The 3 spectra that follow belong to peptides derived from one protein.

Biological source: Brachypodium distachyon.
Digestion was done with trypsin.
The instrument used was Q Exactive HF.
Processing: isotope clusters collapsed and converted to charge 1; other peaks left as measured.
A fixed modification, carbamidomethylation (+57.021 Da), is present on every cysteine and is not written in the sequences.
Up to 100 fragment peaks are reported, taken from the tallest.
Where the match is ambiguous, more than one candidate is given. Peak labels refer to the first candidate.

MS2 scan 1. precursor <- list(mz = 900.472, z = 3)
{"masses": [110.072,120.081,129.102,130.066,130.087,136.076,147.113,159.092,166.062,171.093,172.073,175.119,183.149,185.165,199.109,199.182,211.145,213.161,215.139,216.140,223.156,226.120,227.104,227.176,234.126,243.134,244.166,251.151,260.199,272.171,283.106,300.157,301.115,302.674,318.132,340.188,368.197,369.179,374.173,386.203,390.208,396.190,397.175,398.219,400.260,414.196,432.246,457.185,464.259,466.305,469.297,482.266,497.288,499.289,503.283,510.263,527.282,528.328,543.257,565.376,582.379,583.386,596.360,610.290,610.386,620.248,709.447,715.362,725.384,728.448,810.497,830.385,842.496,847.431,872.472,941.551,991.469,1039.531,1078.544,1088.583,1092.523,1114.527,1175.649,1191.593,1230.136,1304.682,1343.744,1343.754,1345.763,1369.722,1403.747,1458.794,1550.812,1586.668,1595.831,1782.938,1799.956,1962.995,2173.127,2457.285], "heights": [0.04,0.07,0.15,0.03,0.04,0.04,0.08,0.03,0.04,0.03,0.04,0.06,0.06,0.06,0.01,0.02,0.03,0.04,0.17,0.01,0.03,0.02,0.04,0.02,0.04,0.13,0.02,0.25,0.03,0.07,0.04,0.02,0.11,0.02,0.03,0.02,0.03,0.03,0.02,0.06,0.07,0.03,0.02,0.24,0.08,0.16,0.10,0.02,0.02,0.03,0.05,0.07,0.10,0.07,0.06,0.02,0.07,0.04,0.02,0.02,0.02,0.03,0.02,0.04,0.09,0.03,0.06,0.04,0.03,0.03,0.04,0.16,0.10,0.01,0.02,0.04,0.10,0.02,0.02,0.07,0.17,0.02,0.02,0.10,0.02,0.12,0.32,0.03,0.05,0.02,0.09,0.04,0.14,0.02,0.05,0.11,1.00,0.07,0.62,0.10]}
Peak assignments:
mz,ion
175.119,y(1) +R
272.171,y(2) +P
400.260,y(3) +K
528.328,y(4) +Q
728.448,y(6) +SI
842.496,y(7) +N
941.551,y(8) +V
1175.649,y(10) +SF
1343.744,y(12) +PA
1458.794,y(13) +D
1595.831,y(14) +H
1962.995,y(17) +YGF
2173.127,y(19) +PL
2457.285,y(22) +GNL
243.134,b(2) +IE
300.157,b(3) +G
414.196,b(4) +N
527.282,b(5) +L
1078.544,y(19)-NH3²⁺
396.190,b(4)-H2O
397.175,b(4)-NH3
510.263,b(5)-NH3
215.139,a(2)
386.203,a(4)
499.289,a(5)
283.106,int(EGN-H2O)
301.115,int(EGN)
457.185,int(GFHD)
715.362,int(PLYGFH)
110.072,imm(H)
120.081,imm(F)
136.076,imm(Y)
Suggested sequence: IEGNLPLYGFHDPASFVNSIQKPR - 99%

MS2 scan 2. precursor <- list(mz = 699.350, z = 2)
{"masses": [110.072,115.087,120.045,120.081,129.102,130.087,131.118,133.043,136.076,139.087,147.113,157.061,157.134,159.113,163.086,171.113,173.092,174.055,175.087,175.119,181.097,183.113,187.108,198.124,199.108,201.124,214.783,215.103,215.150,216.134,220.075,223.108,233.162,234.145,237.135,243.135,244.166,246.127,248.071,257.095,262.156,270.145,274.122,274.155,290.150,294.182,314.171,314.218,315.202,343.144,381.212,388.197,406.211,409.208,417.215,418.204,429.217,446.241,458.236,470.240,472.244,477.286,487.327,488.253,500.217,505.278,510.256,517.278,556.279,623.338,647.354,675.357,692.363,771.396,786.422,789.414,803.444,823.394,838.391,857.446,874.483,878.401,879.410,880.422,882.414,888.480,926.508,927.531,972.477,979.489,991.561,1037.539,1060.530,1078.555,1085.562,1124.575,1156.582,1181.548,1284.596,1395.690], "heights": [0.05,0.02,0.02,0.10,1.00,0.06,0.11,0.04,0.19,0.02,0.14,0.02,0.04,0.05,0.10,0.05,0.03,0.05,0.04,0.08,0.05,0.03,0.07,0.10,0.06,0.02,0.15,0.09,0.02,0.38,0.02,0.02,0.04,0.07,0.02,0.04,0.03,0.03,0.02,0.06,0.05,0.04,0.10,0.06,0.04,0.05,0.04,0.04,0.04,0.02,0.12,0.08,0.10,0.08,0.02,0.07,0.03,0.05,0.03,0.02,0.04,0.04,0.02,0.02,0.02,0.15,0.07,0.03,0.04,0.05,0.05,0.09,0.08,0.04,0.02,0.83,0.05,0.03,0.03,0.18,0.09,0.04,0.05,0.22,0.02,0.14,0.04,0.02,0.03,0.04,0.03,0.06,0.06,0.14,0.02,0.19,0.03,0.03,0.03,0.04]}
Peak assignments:
mz,ion
147.113,y(1) +K
487.327,y(4) +NII
803.444,y(7) +QGM
874.483,y(8) +A
1037.539,y(9) +Y
1124.575,y(10) +S
1284.596,y(11) +C
274.122,b(2) +IC
129.102,y(1)-H2O
130.087,y(1)-NH3
786.422,y(7)-NH3
857.446,y(8)-NH3
343.144,b(3)-H2O
246.127,a(2)
133.043,imm(C(cam))
136.076,imm(Y)
Suggested sequence: ICSYAQGMNIIK - 99%

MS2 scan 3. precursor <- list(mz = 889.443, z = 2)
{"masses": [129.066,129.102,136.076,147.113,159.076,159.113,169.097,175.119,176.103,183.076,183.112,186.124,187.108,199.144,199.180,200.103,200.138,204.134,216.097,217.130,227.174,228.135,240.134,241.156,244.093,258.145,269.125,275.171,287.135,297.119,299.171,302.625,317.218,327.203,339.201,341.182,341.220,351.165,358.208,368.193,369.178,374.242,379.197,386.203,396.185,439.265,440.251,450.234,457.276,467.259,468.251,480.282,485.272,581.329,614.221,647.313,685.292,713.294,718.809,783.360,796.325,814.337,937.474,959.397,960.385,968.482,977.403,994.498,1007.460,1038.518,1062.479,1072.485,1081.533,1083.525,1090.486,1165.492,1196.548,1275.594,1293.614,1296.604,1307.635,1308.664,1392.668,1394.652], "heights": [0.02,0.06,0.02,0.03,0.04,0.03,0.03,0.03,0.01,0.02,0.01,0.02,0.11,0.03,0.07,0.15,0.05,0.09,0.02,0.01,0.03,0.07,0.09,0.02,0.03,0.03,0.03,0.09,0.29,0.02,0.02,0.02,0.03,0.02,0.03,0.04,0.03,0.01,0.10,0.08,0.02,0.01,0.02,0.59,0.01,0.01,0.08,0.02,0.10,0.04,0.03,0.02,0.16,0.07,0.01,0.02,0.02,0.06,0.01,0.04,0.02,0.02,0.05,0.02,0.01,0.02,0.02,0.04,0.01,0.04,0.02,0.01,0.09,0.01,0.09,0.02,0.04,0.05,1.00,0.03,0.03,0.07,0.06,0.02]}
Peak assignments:
mz,ion
147.113,y(1) +K
204.134,y(2) +G
317.218,y(3) +I
480.282,y(4) +Y
581.329,y(5) +T
937.474,y(8) +PCV
994.498,y(9) +G
1081.533,y(10) +S
1293.614,y(12) +PD
647.313,y(12)²⁺
187.108,b(2) +VS
258.145,b(3) +A
386.203,b(4) +Q
485.272,b(5) +V
129.102,y(1)-H2O
186.124,y(2)-H2O
1275.594,y(12)-H2O
169.097,b(2)-H2O
240.134,b(3)-H2O
368.193,b(4)-H2O
369.178,b(4)-NH3
467.259,b(5)-H2O
159.113,a(2)
358.208,a(4)
457.276,a(5)
159.076,int(SA)
200.103,int(AQ)
200.138,int(QV-CO)
228.135,int(QV)
269.125,int(SAQ-H2O)
287.135,int(SAQ)
299.171,int(AQV)
614.221,int(PDSGPC)
136.076,imm(Y)
Suggested sequence: VSAQVPDSGPCVTYIGK - 99%

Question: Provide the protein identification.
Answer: 6-phosphogluconate dehydrogenase, decarboxylating (LOC100836182, I1H1C2).

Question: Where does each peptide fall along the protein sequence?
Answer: IEGNLPLYGFHDPASFVNSIQKPR (48-71), VSAQVPDSGPCVTYIGK (162-178), ICSYAQGMNIIK (335-346).

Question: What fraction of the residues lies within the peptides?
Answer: The covered part amounts to 53 of 479 residues (11%).